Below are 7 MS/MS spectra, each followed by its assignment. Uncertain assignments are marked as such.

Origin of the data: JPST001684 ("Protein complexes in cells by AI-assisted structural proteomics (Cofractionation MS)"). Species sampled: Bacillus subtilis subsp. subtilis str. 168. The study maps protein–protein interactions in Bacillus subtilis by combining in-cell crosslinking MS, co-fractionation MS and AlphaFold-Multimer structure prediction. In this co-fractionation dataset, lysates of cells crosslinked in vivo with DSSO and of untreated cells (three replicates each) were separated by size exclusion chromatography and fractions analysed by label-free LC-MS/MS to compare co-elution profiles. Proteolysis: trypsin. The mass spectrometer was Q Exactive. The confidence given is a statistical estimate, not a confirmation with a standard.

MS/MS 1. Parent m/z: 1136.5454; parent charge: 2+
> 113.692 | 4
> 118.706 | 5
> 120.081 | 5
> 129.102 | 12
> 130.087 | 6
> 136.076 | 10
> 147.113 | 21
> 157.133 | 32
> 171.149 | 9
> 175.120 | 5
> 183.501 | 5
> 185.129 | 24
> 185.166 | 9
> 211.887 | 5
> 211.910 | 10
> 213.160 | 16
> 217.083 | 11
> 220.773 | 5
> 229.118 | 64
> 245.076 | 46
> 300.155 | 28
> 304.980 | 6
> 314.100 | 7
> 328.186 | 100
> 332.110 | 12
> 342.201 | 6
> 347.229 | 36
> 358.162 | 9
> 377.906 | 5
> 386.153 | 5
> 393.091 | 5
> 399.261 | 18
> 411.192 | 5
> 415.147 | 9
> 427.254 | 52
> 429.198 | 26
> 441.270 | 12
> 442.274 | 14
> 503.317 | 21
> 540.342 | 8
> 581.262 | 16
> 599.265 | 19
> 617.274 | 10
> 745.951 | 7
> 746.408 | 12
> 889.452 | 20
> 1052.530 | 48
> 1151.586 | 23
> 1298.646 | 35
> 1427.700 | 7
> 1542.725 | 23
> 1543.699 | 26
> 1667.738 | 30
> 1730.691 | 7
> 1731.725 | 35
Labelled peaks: y1 +K at 147.113, y3 +SL at 347.229, y5 +GV at 503.317, y7 +NE at 746.408, y8 +E[Methyl] at 889.452, y9 +Y at 1052.530, y10 +V at 1151.586, y11 +F at 1298.646, y12 +E at 1427.700, y13 +D at 1542.725, b2 +AI at 185.129, b3 +D at 300.155, b4 +E at 429.198, b6 +ST at 617.274, y1-H2O at 129.102, y1-NH3 at 130.087, b4-H2O at 411.192, b6-H2O at 599.265, a2 at 157.133, ES internal at 217.083, ID internal at 229.118, DE internal at 245.076, DES-H2O internal at 314.100, DES internal at 332.110, IDE internal at 358.162, imm F at 120.081, imm Y at 136.076
Candidate sequences:
- AIDESTIDEFVYE[Methyl]NEGVSLK [80%]
- AIDESTIDEFVYENE[Methyl]GVSLK [5%]
Neutral mass: 2271.076 Da

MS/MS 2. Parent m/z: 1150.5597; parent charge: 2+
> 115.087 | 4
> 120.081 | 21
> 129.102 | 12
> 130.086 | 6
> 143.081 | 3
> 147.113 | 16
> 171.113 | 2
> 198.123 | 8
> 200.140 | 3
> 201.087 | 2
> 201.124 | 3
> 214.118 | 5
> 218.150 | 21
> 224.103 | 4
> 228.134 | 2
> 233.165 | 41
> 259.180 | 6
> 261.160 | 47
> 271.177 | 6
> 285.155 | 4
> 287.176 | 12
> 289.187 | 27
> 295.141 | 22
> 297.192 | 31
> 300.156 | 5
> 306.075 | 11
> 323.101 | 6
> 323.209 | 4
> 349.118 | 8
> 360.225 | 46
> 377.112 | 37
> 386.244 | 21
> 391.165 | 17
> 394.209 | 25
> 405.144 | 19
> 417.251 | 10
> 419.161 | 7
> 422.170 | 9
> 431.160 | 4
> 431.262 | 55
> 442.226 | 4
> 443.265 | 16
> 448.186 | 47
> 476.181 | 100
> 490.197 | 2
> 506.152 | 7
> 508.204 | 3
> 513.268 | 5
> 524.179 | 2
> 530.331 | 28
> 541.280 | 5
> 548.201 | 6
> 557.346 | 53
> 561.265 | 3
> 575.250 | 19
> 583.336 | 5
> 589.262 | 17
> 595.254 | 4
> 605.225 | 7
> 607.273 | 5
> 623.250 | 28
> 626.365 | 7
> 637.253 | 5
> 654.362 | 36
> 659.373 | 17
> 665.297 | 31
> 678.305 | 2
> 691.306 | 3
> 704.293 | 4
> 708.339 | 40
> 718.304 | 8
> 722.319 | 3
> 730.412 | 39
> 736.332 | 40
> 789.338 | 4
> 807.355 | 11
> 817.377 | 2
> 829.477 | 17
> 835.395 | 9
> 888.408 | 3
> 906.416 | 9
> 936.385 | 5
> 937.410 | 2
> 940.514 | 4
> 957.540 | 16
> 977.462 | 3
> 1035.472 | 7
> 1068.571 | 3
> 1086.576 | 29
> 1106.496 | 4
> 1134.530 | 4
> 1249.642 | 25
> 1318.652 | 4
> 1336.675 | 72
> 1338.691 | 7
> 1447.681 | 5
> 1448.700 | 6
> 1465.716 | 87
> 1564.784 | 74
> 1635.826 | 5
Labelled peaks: y1 +K at 147.113, y2 +A at 218.150, y3 +A at 289.187, y5 +AA at 431.262, y6 +V at 530.331, y7 +E at 659.373, y8 +A at 730.412, y9 +V at 829.477, y10 +Q at 957.540, y11 +E at 1086.576, y12 +Y at 1249.642, y13 +S at 1336.675, y14 +E at 1465.716, y15 +V at 1564.784, y16 +A at 1635.826, b2 +FI at 261.160, b3 +V at 360.225, b4 +G at 417.251, b6 +PC[+47.9847] at 665.297, b7 +A at 736.332, b8 +V at 835.395, y1-H2O at 129.102, y1-NH3 at 130.086, y2-H2O at 200.140, y2-NH3 at 201.124, y3-H2O at 271.177, y10-NH3 at 940.514, y11-H2O at 1068.571, y14-NH3 at 1448.700, a2 at 233.165, a7 at 708.339, AA-CO internal at 115.087, AA internal at 143.081, AV internal at 171.113, AE internal at 201.087, AAA internal at 214.118, QV internal at 228.134, AAAA internal at 285.155, AVE internal at 300.156, GPC[+47.9847] internal at 306.075, GPC[+47.9847]A internal at 377.112, VGPC[+47.9847] internal at 405.144, PC[+47.9847]AV internal at 419.161, SYEQ internal at 508.204, PC[+47.9847]AVE internal at 548.201, imm F at 120.081
Candidate sequences:
- FIVGPC[+47.9847]AVESYEQVAEVAAAAK [40%]
- something unlisted [60%]
Neutral mass: 2299.105 Da

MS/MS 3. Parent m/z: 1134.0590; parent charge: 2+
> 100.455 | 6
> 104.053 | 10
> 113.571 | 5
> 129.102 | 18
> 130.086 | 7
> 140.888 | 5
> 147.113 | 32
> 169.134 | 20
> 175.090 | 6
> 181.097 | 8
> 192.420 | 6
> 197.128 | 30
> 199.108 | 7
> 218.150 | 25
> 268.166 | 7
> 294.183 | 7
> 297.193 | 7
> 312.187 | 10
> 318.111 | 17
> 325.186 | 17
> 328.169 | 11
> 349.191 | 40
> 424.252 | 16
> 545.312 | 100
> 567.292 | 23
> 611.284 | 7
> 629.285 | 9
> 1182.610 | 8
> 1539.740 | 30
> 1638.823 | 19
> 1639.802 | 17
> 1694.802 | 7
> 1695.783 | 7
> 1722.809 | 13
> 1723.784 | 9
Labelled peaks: y1 +K at 147.113, y2 +A at 218.150, y3 +M at 349.191, y5 +PV at 545.312, y14 at 1539.740, y15 +V at 1638.823, b3 +MAD at 318.111, b16 at 1722.809, y1-H2O at 129.102, y1-NH3 at 130.086, b6-H2O at 611.284, a2 at 175.090, a16 at 1694.802, PV-CO internal at 169.134, PT-H2O internal at 181.097, PV internal at 197.128, PT internal at 199.108, PVM internal at 328.169, imm M at 104.053
Candidate sequences:
- MADPTIVEEVMNAVSIPVMAK plus a sodium ion in place of a proton (+21.982 Da), site not determined [40%]
- something unlisted [60%]
Neutral mass: 2266.103 Da

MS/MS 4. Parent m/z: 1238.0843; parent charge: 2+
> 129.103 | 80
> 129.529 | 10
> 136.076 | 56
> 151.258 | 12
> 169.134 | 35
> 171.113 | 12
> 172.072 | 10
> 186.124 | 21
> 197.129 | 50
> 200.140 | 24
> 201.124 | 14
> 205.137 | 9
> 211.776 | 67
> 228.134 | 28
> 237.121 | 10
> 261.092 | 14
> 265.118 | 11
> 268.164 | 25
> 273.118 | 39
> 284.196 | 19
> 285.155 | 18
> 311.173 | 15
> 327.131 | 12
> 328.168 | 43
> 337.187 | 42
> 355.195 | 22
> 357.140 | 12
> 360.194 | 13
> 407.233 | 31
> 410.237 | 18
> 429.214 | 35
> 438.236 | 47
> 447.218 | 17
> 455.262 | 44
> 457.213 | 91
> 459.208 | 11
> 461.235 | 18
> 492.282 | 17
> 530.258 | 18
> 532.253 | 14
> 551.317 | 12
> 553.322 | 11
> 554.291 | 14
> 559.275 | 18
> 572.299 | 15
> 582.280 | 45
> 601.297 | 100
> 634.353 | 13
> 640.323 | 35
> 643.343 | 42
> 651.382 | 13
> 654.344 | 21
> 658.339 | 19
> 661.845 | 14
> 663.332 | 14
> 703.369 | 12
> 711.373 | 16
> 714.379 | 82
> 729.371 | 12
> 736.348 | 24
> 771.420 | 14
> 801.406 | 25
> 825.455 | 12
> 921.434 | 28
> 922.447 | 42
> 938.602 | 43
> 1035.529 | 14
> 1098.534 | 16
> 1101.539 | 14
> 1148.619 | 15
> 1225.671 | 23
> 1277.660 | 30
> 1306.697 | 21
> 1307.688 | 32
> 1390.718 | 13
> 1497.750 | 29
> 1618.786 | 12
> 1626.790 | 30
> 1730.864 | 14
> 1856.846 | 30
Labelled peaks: y6 at 736.348, y8 +SV at 922.447, y9 +L at 1035.529, y10 +L at 1148.619, y11 +E at 1277.660, y13 +GY at 1497.750, y14 +E at 1626.790, y19^2 at 1101.539, b3 +TNG at 273.118, y1-H2O at 129.103, imm Y at 136.076
Candidate sequences:
- TNGMTLTEEGYELLSVLEDTMK via the M+1 peak [85%]
- something unlisted [15%]
Cleavages seen: 8 of 21; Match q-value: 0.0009; Neutral mass: 2474.154 Da (M+1 peak)

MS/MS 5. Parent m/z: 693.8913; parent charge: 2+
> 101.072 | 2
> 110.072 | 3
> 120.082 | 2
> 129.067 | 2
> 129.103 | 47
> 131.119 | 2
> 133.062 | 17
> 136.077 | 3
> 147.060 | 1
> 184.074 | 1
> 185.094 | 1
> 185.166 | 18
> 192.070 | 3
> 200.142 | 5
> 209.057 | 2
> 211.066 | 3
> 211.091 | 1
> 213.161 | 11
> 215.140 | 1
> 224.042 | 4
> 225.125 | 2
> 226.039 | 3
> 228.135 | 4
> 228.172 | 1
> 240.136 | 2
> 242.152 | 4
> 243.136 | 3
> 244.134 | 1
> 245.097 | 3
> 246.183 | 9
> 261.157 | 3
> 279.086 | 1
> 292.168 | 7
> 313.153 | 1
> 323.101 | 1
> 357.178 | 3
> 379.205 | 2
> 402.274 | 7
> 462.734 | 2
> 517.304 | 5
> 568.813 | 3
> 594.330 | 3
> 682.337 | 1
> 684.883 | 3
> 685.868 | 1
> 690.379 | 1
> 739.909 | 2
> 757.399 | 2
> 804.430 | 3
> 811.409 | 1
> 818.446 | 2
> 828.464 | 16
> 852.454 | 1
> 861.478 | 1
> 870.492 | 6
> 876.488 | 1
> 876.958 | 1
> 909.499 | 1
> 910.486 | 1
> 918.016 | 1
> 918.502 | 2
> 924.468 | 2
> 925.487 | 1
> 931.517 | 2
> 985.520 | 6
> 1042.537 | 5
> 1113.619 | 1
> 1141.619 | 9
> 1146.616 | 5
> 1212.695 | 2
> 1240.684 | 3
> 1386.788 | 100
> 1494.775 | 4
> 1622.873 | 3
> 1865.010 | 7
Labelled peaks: y2 +VK at 246.183, y4 +GV at 402.274, y5 +N[Deamidated] at 517.304, b6 at 757.399, b6^2 at 379.205, b7 +L at 870.492, b8 +N[Deamidated] at 985.520, b9 +G at 1042.537, b10 +V at 1141.619, b11 +V at 1240.684, y1-H2O at 129.103, y2-H2O at 228.172, y11-H2O at 1212.695, a10 at 1113.619, prec-H2O^2 at 684.883, prec at 1386.788
Candidate sequences:
- RIMENLLN[Deamidated]GVVK [80%]
- something unlisted [20%]
Neutral mass: 1385.768 Da

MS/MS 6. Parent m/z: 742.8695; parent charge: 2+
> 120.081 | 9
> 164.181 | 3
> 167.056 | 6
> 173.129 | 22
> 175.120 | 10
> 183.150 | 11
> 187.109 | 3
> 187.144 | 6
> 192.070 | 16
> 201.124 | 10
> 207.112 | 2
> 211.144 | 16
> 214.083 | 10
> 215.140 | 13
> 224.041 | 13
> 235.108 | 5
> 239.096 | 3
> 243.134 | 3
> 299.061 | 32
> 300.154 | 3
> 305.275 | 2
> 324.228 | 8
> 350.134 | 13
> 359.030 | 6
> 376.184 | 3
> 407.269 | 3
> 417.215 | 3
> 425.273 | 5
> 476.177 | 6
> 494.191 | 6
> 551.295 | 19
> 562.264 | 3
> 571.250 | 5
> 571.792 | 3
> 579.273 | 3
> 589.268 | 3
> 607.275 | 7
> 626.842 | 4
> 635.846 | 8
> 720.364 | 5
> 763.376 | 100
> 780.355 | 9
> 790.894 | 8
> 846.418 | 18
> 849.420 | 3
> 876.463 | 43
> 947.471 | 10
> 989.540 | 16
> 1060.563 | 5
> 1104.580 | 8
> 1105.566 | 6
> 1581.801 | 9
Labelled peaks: y1 +R at 175.120, y4 +FQT at 551.295, y6 +PD at 763.376, y7 +I at 876.463, y8 +I at 989.540, y9 +D at 1104.580, b5 at 494.191, b6 +I at 607.275, b7 +I at 720.364, b3-H2O at 214.083, b5-H2O at 476.177, b6-H2O at 589.268, IP-CO internal at 183.150, SF-CO internal at 207.112, IP internal at 211.144, SF internal at 235.108, IIP internal at 324.228, SFD internal at 350.134, imm F at 120.081
Candidate sequences:
- GSSFDIIPDFQTR via the M+2 peak [99%]
Cleavages seen: 6 of 12; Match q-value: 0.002; Neutral mass: 1483.724 Da (M+2 peak)

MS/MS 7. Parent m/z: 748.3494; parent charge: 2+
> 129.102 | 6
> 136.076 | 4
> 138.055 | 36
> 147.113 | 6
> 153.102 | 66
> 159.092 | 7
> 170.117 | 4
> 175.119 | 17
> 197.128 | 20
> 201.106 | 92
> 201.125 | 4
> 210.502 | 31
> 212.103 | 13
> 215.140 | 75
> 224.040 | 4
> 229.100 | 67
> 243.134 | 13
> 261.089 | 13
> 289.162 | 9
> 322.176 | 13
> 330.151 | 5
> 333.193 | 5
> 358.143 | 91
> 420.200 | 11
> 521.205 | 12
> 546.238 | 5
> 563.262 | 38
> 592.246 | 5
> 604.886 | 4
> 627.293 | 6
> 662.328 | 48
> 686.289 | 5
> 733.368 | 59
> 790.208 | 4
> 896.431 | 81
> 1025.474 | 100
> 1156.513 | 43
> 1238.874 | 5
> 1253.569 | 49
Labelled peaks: y1 +R at 175.119, y2 +N at 289.162, y3 +M at 420.200, y4 +E[Methyl] at 563.262, y5 +V at 662.328, y6 +A at 733.368, y7 +Y at 896.431, y8 +E at 1025.474, y9 +M at 1156.513, y10 +P at 1253.569, y10^2 at 627.293, b2 +EL at 243.134, y4-NH3 at 546.238, b3-H2O at 322.176, a2 at 215.140, PM-CO internal at 201.106, PM internal at 229.100, ME internal at 261.089, PME internal at 358.143, PMEY internal at 521.205, PMEYA internal at 592.246, imm Y at 136.076
Candidate sequences:
- ELPMEYAVE[Methyl]MNR [90%]
Error: -0.3 ppm; Cleavages seen: 10 of 11; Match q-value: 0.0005; Neutral mass: 1494.684 Da